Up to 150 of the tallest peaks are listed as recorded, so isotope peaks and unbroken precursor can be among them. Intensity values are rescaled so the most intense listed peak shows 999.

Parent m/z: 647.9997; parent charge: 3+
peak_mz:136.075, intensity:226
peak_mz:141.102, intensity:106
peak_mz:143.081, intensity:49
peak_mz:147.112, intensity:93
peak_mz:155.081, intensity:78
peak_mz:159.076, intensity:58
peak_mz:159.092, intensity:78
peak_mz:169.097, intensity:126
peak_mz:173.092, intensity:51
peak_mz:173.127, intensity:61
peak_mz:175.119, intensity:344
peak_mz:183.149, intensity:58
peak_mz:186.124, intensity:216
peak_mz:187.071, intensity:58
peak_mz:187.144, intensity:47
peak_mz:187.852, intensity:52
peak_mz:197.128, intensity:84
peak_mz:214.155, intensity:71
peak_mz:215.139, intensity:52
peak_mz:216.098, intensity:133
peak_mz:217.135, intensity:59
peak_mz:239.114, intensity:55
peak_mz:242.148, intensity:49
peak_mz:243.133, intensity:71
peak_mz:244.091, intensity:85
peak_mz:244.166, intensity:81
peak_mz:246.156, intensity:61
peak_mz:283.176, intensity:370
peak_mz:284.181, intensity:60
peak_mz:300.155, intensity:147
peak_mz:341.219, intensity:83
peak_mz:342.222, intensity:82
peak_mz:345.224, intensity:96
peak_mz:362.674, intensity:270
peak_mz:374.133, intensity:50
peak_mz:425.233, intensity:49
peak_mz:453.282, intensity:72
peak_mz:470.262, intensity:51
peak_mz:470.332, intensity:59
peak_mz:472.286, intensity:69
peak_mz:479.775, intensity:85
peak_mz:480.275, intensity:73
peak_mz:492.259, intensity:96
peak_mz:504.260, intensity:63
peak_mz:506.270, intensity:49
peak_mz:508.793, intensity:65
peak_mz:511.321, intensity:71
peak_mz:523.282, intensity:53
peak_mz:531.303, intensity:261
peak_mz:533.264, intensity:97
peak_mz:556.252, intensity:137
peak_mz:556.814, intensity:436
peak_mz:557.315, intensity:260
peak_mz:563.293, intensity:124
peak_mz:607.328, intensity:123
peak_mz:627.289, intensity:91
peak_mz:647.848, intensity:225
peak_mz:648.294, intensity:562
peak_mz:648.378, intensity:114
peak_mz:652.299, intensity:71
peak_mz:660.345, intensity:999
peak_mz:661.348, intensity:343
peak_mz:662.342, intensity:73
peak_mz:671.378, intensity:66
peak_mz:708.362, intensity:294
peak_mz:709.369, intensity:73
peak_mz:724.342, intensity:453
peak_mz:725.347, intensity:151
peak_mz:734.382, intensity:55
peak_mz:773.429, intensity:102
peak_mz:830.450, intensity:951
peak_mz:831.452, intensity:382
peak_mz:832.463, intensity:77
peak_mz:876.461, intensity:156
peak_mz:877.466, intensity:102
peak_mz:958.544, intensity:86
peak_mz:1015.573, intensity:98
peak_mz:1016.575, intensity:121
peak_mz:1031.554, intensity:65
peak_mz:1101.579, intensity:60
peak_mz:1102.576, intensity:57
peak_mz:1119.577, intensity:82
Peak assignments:
mz,ion
143.081,b2
175.119,y1
300.155,int ADI
362.674,y6++
470.262,b5
492.259,y4-CH4SO
556.252,y4
563.293,y5-CH4SO
607.328,b6
627.289,y5
660.345,y6-CH4SO
661.348,y6-CH4SO isotope
708.362,b7
709.369,b7 isotope
724.342,y6
725.347,y6 isotope
876.461,b9
877.466,b9 isotope
1101.579,b12-H2O
1102.576,b12-H2O isotope
1119.577,b12
Assignment: AADIVHTPAVSGVPASFM(+15.99)R
Confidence: firm
Modifications: oxidation on M18 | Formula: C85H136N24O26S | Monoisotopic mass: 1940.9778 Da | Measured neutral mass: 1940.977 Da

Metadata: Proteolysis: trypsin. The peptide ions were fragmented by HCD; the mass spectrometer was Q Exactive.